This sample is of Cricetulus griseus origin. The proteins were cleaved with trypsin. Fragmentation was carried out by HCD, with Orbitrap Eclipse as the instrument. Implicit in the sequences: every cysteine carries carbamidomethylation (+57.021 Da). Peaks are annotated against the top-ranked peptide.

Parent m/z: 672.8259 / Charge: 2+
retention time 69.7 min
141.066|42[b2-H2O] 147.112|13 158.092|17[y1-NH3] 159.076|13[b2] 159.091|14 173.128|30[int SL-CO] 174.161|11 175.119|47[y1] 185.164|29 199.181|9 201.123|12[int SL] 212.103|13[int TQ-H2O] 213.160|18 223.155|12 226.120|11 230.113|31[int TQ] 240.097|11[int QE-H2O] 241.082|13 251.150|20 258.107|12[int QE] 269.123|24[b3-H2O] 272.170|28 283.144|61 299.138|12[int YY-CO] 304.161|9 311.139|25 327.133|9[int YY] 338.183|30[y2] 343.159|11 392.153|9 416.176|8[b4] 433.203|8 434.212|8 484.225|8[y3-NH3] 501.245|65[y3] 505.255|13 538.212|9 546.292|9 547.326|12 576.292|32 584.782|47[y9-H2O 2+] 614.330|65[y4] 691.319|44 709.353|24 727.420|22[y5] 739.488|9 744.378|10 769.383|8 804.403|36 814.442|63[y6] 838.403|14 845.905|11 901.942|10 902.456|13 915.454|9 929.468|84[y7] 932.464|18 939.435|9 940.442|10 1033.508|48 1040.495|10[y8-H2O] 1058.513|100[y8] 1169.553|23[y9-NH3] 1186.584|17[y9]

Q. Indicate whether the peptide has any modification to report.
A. No modification to report.

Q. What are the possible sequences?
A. GTQEDSLLYYR (secure, 99%)

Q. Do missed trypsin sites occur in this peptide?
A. No missed sites.

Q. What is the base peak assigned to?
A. The peak at m/z 1058.513 is y8: the last 8 residues (EDSLLYYR), charge 1+.

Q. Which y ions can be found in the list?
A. y1, y2, y3, y4, y5, y6, y7, y8 and y9.